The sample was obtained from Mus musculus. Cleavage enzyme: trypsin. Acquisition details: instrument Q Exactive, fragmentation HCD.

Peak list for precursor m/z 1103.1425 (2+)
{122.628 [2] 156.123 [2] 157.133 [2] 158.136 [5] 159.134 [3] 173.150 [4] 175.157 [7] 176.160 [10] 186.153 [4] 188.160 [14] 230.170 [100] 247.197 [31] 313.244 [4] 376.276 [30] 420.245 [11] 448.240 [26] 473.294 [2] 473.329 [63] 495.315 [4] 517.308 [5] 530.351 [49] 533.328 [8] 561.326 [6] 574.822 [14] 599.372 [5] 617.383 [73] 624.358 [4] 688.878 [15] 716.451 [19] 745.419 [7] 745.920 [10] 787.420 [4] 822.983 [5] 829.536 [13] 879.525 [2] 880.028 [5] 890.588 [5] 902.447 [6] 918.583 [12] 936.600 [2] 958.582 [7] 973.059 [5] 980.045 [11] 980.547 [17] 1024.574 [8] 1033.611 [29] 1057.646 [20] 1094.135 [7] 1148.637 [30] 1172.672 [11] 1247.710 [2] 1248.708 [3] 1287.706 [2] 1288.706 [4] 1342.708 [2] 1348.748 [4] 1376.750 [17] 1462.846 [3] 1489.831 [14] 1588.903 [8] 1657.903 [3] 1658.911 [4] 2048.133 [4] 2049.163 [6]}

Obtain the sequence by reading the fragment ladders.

The neutral mass calculated from the precursor m/z 1103.1425 and charge 2+ is 2204.270 Da.

y series | from C-terminus | start H2O + H+ (19.018):
y1 376.276: +357.258 = K(+229.16)
y2 473.329: +97.053 = P
y3 530.351: +57.022 = G
y4 617.383: +87.032 = S
y5 716.451: +99.068 = V
y6 829.536: +113.085 = L/I
y7 958.582: +129.046 = E
y8 1057.646: +99.064 = V
y9 1172.672: +115.026 = D
y10 1287.706: +115.034 = D
MH+ exceeds the last y ion by 917.57, corresponding to residues not identified by this step

For the b series, read from the N-terminus and start from a proton (1.007):
b ion 448.240: +447.233 = a gap that fits A + M(+15.99), or M + S, after taking off the terminal +229.16 (order open)
b ion 561.326: +113.086 = L/I
b ion 918.583: +357.257 = K(+229.16)
b ion 1033.611: +115.028 = D
b ion 1148.637: +115.026 = D
b ion 1247.710: +99.073 = V
b ion 1376.750: +129.040 = E
b ion 1489.831: +113.081 = L/I
b ion 1588.903: +99.072 = V

The steps fix <gap 447.233>LK[+229.1629]DDVELVSGPK[+229.1629], where a mass stands for residues that they leave open. Mass does not tell L from I, so L stands for either.

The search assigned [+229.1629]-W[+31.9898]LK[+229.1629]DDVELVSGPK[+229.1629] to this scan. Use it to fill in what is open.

[+229.1629]-W[+31.9898] accounts for the 447.233 gap (calc. 447.232).
Peptide mass: 2204.266 Da (calculated).

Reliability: highly likely
Fragment matches:
  230.170 cleaved tag
  617.383 y4
  473.329 y2
  530.351 y3
  376.276 y1
  1148.637 b5
  1033.611 b4
  448.240 b1
  1057.646 y8
  716.451 y5
  1376.750 b7
  688.878 b7^2
  1489.831 b8
  829.536 y6
  918.583 b3
  420.245 a1
  1172.672 y9
  745.920 b8^2 M+1
  1588.903 b9
  533.328 a2
  958.582 y7
  745.419 b8^2
  1094.135 prec-H2O^2
  561.326 b2
  890.588 a3
  599.372 y4-H2O
  822.983 y11^2
  1348.748 a7
  624.358 b6^2
  1658.911 b10-NH3
  1247.710 b6
  1287.706 y10
  879.525 y12^2
  473.294 internal K[+229.1629]D